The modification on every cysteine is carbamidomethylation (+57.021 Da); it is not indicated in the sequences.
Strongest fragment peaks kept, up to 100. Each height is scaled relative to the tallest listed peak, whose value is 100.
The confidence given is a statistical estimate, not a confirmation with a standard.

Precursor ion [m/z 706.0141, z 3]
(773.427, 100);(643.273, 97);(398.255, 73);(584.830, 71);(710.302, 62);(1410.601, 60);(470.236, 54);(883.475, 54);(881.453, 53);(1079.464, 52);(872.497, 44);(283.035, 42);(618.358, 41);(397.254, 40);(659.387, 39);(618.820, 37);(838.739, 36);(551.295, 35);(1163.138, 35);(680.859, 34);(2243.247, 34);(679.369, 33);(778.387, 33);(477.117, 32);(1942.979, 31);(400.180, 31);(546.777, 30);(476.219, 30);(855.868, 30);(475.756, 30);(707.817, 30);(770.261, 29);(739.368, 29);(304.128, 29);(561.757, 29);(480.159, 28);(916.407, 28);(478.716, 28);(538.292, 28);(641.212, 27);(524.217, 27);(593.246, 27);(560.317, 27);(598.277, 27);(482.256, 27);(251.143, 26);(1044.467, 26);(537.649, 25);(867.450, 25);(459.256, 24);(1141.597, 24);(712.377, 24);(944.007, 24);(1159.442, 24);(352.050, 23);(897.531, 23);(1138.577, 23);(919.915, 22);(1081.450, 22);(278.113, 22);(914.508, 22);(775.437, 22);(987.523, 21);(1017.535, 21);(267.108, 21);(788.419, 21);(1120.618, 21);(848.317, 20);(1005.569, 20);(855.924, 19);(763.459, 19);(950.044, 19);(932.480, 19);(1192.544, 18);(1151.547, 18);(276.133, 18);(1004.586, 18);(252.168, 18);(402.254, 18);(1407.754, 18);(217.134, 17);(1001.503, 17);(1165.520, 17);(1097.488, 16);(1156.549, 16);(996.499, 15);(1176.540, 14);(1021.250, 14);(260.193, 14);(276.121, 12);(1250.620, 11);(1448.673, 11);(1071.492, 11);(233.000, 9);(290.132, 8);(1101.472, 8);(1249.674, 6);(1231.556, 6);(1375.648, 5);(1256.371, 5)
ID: IFQCCSSITFVNVYHLK
P(correct): 90%
Lower-ranked matches: nothing close
Modifications: only the fixed ones
Formula: C96H146N24O26S2
Matched intensity: 14%
From protein: Testis anion transporter 1 (Slc26a8, Q8R0C3)
Position in protein: 553-569
Observed mass: 2115.020 Da
Order not fixed by the main ion series: I1-C5, S6-I8, L16-K17
Ion assignments: y2 at 260.193; y3 at 397.254; y4 at 560.317; y5 at 659.387; y6 at 773.427; y7 at 872.497; y9 at 1120.618; y12 at 1407.754; b9 at 1097.488; b9-H2O at 1079.464; b15-H2O(2+) at 919.915

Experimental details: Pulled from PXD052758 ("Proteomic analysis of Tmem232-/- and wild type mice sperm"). The biological source of the sample is Mus musculus. Experimental condition: material: sperm from caudal epididymis; time: 8 weeks old; multiplexed genotypes: Tmem232 knockout and wild type. The digesting enzyme was trypsin. The experiment used timsTOF Pro as its mass spectrometer. Fragment m/z values are singly charged equivalents where a charge could be assigned, and as recorded otherwise.